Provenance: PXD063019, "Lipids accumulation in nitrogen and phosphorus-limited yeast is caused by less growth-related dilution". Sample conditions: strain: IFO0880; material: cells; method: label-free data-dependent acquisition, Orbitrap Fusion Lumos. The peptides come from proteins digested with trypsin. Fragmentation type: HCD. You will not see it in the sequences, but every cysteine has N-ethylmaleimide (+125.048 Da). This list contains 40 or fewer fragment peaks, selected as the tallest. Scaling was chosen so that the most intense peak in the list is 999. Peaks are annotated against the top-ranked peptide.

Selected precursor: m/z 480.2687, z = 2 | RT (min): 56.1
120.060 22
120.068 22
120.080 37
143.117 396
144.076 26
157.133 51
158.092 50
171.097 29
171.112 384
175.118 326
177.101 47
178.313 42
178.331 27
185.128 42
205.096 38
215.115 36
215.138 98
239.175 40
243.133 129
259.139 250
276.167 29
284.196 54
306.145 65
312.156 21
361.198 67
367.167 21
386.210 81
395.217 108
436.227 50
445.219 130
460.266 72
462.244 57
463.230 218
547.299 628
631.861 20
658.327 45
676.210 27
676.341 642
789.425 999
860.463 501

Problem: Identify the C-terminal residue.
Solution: Arginine, R.

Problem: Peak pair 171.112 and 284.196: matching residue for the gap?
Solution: The separation is 113.084, consistent with leucine or isoleucine (L/I) at residue mass 113.084.

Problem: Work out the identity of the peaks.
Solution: {"y1": 175.12, "y2": 361.20, "y3": 460.27, "y4": 547.30, "y5": 676.34, "y6": 789.43, "y6^2": 395.22, "y7": 860.46, "b2": 171.11, "b3": 284.20, "y1-NH3": 158.09, "y5-H2O": 658.33, "y6-H2O^2": 386.21, "a2": 143.12, "internal AL-CO": 157.13, "internal AL": 185.13, "internal LE-CO": 215.14, "internal LE": 243.13}

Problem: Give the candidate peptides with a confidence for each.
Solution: VALESVWR (almost certain)

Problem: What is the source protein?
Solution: Methyltransferase type 11 (AAT19DRAFT_15273, A0A2T0A711, Rhodotorula toruloides), residues 1128 to 1135 (not unique: other genes encoding it, 1).

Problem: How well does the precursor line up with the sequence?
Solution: Since the calculated m/z is 480.2691, the error works out to -0.8 ppm.

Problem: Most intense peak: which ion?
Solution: mz=789.425; ion=y6; description=the last 6 residues (LESVWR), charge 1+

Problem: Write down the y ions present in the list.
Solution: y1, y2, y3, y4, y5, y6 and y7.